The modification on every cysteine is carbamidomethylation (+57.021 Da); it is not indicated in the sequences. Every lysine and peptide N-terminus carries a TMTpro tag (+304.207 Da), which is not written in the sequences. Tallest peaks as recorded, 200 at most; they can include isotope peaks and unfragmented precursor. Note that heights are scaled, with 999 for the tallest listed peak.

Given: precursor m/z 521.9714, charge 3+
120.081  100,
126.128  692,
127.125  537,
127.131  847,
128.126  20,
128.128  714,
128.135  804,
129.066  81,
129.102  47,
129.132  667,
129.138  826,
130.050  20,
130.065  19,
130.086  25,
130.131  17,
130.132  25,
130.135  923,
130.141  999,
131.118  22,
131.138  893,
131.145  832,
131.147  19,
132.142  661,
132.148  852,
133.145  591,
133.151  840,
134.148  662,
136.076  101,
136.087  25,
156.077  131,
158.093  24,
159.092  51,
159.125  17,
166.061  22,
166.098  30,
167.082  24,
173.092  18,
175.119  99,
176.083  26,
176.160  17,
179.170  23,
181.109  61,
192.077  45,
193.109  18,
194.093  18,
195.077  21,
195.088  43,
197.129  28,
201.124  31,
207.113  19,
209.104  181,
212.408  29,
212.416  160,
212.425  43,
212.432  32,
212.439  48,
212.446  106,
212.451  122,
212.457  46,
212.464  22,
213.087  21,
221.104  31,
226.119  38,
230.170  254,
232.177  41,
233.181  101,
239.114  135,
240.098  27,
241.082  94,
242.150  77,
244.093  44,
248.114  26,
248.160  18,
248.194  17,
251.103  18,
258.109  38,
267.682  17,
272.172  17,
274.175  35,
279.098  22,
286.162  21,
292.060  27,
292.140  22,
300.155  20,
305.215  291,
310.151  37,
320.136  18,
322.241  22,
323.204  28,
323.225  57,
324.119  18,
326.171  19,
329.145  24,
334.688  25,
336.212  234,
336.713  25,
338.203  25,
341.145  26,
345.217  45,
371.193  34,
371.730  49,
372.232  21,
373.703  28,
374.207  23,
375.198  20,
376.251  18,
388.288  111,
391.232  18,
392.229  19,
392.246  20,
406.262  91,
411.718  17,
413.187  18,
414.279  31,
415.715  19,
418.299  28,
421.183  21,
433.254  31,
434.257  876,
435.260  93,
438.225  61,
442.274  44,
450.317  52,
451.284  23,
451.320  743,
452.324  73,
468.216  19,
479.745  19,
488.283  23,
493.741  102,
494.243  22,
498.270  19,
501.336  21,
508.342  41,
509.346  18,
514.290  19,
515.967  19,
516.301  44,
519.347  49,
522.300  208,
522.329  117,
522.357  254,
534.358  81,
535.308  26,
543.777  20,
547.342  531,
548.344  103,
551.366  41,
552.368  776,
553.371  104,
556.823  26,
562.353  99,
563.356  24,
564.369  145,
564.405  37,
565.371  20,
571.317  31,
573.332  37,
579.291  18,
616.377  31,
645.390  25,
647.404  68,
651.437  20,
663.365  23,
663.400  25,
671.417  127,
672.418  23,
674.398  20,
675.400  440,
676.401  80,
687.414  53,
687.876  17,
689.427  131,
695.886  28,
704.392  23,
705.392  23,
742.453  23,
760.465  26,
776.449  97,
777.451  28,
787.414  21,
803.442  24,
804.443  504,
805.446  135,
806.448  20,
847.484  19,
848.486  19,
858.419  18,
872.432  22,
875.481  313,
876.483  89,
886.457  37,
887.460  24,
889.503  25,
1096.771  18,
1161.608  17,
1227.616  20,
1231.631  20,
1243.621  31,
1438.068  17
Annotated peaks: 451.320 = y1; 552.368 = y2; 689.427 = y3; 345.217 = y3++; 760.465 = y4; 889.503 = y5; 434.257 = b1; 547.342 = b2; 675.400 = b3; 804.443 = b4; 875.481 = b5; 534.358 = y2-H2O; 267.682 = y2-H2O++; 671.417 = y3-H2O; 336.212 = y3-H2O++; 742.453 = y4-H2O; 371.730 = y4-H2O++; 556.823 = y7-H2O++; 787.414 = b4-NH3; 406.262 = a1; 519.347 = a2; 647.404 = a3; 776.449 = a4; 847.484 = a5; 515.967 = precursor-H2O+++; 516.301 = precursor-NH3+++; 181.109 = AH-CO internal; 209.104 = AH internal; 221.104 = HT-H2O internal; 239.114 = HT internal; 240.098 = QE-H2O internal; 242.150 = LQ internal; 258.109 = QE internal; 292.140 = AHT-H2O internal; 310.151 = AHT internal; 329.145 = QEA internal; 371.193 = LQE internal; 305.215 = whole tag; 126.128 = tag reporter; 127.125 = tag reporter; 127.131 = tag reporter; 128.126 = tag reporter; 128.128 = tag reporter; 128.135 = tag reporter; 129.132 = tag reporter; 129.138 = tag reporter; 130.131 = tag reporter; 130.132 = tag reporter; 130.135 = tag reporter; 130.141 = tag reporter; 131.138 = tag reporter; 131.145 = tag reporter; 131.147 = tag reporter; 132.142 = tag reporter; 132.148 = tag reporter; 133.145 = tag reporter; 133.151 = tag reporter; 134.148 = tag reporter; 336.713 = y3-H2O++ isotope; 372.232 = y4-H2O++ isotope; 435.260 = b1 isotope; 452.324 = y1 isotope; 548.344 = b2 isotope; 553.371 = y2 isotope; 672.418 = y3-H2O isotope; 676.401 = b3 isotope; 777.451 = a4 isotope; 805.446 = b4 isotope; 806.448 = b4 2nd isotope; 848.486 = a5 isotope; 876.483 = b5 isotope
Rank 1: ELQEAHTK - 99%
Modifications: only the fixed ones | Intensity explained: 79% | Backbone bonds with an ion: 7 of 7 | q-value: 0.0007 | Observed mass: 1562.892 Da | Residues the ladder does not order: none

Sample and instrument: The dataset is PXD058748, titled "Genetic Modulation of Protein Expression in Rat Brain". Biological source: Rattus norvegicus. Sample conditions: material: whole brain. Digestion of the proteins employed trypsin. How were the spectra acquired? On Orbitrap Fusion, using HCD.